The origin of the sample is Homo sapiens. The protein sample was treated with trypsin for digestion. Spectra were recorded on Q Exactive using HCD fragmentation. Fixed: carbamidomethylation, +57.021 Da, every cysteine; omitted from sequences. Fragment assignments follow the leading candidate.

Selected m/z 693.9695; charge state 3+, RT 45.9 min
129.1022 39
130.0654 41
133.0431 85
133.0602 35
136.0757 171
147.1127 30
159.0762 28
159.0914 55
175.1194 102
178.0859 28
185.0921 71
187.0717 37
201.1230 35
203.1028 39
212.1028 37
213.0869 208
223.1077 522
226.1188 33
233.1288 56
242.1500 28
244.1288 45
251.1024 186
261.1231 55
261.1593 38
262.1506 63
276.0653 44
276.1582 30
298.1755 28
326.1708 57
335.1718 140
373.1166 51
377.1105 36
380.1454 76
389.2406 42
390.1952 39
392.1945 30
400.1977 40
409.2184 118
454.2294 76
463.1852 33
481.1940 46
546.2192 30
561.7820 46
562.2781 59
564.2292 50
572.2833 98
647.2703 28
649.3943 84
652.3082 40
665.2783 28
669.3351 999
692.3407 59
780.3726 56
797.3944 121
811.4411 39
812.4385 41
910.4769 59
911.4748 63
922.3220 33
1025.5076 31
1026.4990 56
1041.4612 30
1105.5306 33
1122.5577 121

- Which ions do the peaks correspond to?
  immonium C(cam) at 133.0431, immonium Y at 136.0757, y1 at 175.1194, internal PN[Deamidated]-28 at 185.0921, internal TT at 203.1028, internal PN[Deamidated] at 213.0869, a2 at 223.1077, internal QP at 226.1188, internal PY-28 at 233.1288, internal LQ at 242.1500, b2 at 251.1024, internal PY at 261.1231, y2 at 262.1506, internal DC at 276.0653, internal PN[Deamidated]L at 326.1708, y5(2+) at 335.1718, internal DCP at 373.1166, internal TDC at 377.1105, b3 at 380.1454, y6-18(2+) at 390.1952, y3-17 at 392.1945, y3 at 409.2184, internal PN[Deamidated]LQ at 454.2294, b4-18 at 463.1852, b4 at 481.1940, y9(2+) at 561.7820, b5-18 at 564.2292, y4 at 572.2833, y5-17 at 652.3082, b6-18 at 665.2783, y5 at 669.3351, y6-17 at 780.3726, y6 at 797.3944, y7 at 910.4769, y7 iso1 at 911.4748, y8 at 1025.5076, y9-17 at 1105.5306, y9 at 1122.5577

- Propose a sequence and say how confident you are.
  SYETTTDCPN[Deamidated]LQPYFSR (98%)

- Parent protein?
  Gamma-crystallin C (CRYGC, P07315), residues 16 to 32.

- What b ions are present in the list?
  b2, b3 and b4.

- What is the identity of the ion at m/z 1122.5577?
  m/z 1122.5577 is due to y9, that is, the last 9 residues (PNLQPYFSR), charge 1+.